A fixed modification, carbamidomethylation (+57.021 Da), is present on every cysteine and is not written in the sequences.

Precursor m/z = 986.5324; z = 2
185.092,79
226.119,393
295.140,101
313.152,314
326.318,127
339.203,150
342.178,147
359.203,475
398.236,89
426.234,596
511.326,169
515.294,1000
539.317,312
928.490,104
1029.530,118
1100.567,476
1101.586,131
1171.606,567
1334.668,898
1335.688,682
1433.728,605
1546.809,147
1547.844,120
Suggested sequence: SPQLLVYAATNLADGVPSR
Estimated confidence: almost certain
PTMs: none
Chemical formula: C87H142N24O28
Monoisotopic mass: 1971.0425 Da
Error: +3.9 ppm
Matched intensity: 85%
Bond coverage: 11 of 18
Peak labels: [(359.20, "y3"), (515.29, "y5"), (928.49, "y9"), (1029.53, "y10"), (1100.57, "y11"), (1171.61, "y12"), (1334.67, "y13"), (1433.73, "y14"), (1546.81, "y15"), (185.09, "b2"), (313.15, "b3"), (426.23, "b4"), (539.32, "b5"), (342.18, "y3-NH3"), (295.14, "b3-H2O"), (511.33, "a5"), (226.12, "PQ internal"), (339.20, "PQL internal")]

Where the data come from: The peptides come from proteins digested with trypsin. Mass spectrometer: Q Exactive. Fragmentation method: HCD.